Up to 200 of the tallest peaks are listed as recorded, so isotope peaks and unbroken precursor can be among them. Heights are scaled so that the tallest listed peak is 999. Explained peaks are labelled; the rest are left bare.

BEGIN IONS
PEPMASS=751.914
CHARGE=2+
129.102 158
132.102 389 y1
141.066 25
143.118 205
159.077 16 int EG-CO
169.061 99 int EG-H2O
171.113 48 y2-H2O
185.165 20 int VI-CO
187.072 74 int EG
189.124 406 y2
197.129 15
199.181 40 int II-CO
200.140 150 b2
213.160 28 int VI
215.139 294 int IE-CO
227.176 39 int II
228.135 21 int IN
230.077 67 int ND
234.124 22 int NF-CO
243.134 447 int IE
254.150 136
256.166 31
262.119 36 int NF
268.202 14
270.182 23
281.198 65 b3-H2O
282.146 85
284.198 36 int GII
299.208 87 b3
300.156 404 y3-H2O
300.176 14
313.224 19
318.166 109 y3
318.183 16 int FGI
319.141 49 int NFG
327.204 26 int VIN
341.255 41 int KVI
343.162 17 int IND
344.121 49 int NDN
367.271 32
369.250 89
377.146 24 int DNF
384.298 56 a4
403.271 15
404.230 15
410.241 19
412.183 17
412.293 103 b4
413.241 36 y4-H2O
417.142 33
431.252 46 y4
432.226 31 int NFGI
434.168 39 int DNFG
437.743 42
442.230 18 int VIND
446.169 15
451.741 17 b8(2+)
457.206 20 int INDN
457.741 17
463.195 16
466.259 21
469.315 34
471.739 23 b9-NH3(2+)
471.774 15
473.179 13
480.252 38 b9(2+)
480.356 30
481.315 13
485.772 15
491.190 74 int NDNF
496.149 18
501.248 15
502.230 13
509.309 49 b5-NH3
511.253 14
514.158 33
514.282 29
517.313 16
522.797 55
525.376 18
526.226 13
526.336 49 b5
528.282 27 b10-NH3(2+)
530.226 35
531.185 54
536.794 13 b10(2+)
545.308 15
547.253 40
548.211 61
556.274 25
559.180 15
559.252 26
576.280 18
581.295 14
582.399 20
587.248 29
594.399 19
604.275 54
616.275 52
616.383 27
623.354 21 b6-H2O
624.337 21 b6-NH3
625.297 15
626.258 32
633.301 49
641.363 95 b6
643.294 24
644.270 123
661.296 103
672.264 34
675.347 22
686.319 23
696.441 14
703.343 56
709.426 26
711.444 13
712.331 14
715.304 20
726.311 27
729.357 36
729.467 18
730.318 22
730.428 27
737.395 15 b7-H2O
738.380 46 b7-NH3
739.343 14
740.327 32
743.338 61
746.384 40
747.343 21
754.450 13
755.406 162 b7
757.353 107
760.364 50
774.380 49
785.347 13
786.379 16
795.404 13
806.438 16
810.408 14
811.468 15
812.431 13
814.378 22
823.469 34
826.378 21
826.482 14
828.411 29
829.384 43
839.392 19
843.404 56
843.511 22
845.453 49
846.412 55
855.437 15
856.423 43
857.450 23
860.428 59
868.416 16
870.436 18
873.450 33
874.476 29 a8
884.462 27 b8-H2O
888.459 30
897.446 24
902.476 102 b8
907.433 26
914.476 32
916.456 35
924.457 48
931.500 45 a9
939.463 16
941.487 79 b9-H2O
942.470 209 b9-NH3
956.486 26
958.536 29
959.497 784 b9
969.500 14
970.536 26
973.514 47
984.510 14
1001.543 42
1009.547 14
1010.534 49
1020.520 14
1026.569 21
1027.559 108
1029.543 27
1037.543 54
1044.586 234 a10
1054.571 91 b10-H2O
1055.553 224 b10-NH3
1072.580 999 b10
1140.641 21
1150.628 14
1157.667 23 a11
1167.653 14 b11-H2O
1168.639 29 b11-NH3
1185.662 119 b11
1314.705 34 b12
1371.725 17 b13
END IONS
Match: AKVINDNFGIIEGL [99%]
Modifications: none
Backbone bonds with an ion: 12 of 13
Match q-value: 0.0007
Precursor neutral mass: 1501.813 Da
Residues whose order the peaks leave open: A1-K2

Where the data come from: The biological source of the sample is Caenorhabditis elegans. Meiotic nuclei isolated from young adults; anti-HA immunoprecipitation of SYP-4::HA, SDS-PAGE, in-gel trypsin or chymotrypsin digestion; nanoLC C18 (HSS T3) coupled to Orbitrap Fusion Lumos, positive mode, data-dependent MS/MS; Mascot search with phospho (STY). The sample: strain: syp-4::ha(ie29); gfp::cosa-1(meIs8); genotype: HA-tagged SYP-4, GFP-tagged COSA-1; material: meiotic nuclei from germline; time: young adult (48 hours after L1); medium: peptone-enriched nematode growth medium with E. coli OP50; treatment: bait: anti-HA antibody (SYP-4::HA); extract: anti-HA immunoprecipitation, in-gel digestion. Digest: chymotrypsin.